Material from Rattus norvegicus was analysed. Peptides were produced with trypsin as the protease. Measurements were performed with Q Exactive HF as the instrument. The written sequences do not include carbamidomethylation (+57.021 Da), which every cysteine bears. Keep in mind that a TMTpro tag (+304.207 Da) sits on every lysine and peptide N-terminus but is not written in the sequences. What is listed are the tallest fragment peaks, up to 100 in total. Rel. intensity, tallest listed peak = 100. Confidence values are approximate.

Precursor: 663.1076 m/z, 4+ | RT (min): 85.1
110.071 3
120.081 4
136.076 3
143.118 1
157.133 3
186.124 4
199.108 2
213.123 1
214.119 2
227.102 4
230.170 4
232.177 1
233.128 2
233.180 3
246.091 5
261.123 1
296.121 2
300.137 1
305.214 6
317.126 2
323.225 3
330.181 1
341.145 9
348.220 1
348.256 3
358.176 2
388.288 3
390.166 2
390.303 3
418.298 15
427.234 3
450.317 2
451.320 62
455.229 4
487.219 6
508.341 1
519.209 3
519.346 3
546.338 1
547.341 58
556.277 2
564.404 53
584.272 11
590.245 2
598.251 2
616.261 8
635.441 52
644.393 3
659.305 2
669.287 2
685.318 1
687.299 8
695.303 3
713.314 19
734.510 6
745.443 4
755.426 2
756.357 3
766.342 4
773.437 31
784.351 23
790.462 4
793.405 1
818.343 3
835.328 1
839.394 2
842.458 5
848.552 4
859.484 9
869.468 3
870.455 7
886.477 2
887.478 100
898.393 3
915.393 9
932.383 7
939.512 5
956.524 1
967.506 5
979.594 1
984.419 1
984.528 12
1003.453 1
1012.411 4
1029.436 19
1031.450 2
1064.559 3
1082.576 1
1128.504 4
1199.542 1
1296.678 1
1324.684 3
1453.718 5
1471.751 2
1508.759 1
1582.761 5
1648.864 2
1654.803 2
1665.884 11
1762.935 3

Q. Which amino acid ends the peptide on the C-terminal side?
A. Lysine, i.e. K.

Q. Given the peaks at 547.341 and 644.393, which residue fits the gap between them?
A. Between the peaks lies a gap of 97.052, matching proline (P), for which the residue mass is 97.053.

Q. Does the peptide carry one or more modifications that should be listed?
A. None to report.

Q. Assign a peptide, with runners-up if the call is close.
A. LEPENPPPYEEAMNVALK, very strong

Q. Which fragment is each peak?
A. 451.320 y1 +K; 564.404 y2 +L; 635.441 y3 +A; 734.510 y4 +V; 848.552 y5 +N; 979.594 y6 +M; 1665.884 y12; 1762.935 y13 +P; 418.298 b1 +L; 547.341 b2 +E; 644.393 b3 +P; 773.437 b4 +E; 887.478 b5 +N; 984.528 b6 +P; 1648.864 y12-NH3; 755.426 b4-H2O; 869.468 b5-H2O; 870.455 b5-NH3; 967.506 b6-NH3; 1064.559 b7-NH3; 1324.684 b9-NH3; 1453.718 b10-NH3; 1582.761 b11-NH3; 390.303 a1; 519.346 a2; 745.443 a4; 859.484 a5; 186.124 NV-CO internal; 199.108 EP-CO internal; 214.119 NV internal; 227.102 EP internal; 233.128 PY-CO internal; 246.091 MN internal; 261.123 PY internal; 317.126 AMN internal; 341.145 PEN internal; 358.176 PPY internal; 390.166 PYE internal; 455.229 PPPY internal; 487.219 PPYE internal; 519.209 PYEE internal; 584.272 PPPYE internal; 590.245 PYEEA internal; 616.261 PPYEE internal; 687.299 PPYEEA internal; 713.314 PPPYEE internal; 136.076 Imm-Y; 305.214 intact tag

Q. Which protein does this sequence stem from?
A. Reticulon-4 (Rtn4, Q9JK11), residues 629 to 646.

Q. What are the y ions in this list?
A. y1, y2, y3, y4, y5, y6, y12 and y13.

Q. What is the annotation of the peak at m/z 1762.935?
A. At m/z 1762.935 the ion is y13, which denotes the last 13 residues (PPPYEEAMNVALK), charge 1+.

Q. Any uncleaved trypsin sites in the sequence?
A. No missed cleavages.